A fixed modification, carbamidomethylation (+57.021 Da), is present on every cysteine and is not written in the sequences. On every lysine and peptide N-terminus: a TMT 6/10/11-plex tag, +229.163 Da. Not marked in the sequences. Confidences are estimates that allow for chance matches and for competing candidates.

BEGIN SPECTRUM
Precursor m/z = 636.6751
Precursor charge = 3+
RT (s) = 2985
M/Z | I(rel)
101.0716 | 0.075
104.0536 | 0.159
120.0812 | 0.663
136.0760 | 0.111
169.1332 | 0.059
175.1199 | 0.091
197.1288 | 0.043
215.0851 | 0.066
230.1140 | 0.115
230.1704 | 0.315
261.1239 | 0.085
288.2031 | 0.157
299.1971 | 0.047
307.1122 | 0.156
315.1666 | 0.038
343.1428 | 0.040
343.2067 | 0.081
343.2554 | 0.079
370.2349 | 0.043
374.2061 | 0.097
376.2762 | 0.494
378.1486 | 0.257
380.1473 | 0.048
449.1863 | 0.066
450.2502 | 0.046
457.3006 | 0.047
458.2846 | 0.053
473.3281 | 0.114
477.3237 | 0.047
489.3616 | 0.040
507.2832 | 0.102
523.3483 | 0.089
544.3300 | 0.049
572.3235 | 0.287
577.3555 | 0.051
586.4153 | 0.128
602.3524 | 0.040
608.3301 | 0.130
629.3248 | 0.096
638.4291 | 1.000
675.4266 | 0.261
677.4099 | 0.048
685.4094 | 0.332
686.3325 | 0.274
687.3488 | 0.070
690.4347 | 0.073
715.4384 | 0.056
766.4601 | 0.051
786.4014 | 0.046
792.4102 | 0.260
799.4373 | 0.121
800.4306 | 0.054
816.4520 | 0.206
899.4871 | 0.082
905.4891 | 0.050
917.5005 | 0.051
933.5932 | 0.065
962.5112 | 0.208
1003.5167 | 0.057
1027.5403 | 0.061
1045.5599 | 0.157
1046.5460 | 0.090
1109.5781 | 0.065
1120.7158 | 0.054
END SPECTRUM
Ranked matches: {"INYGDLGFLGPEDLR": 0.99}
Elemental formula: C84[13C]4H135N20[15N]O26 | Calculated monoisotopic mass: 1906.9992 Da | Error: +2.3 ppm | Intensity explained: 28% | Backbone bonds with an ion: 9 of 14 | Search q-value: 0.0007 | Peptide ends: one end was not made by the enzyme | Stretches of unproven order: Y3-D5, L9-G10, P11-D13
Marked peaks: 120.0812 Imm-F, 136.0760 Imm-Y, 175.1199 y1, 230.1704 tag ion, 288.2031 y2, 315.1666 y5^2+, 343.2554 b1, 457.3006 b2, 602.3524 b3-H2O, 629.3248 y5, 792.4102 b5, 799.4373 y7, 905.4891 b6, 962.5112 b7, 1003.5167 y9, 1109.5781 b8

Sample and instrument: The sample derives from Rattus norvegicus. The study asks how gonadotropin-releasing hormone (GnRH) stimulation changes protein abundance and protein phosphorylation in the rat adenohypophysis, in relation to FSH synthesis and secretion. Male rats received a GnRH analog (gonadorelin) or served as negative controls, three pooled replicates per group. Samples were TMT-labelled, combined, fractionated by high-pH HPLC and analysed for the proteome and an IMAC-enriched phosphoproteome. Sample conditions: material: adenohypophysis; multiplexed conditions: negative control and GnRH (gonadorelin) treated. Digestion enzyme: trypsin. MS2 spectra: HCD, acquired on Q Exactive HF.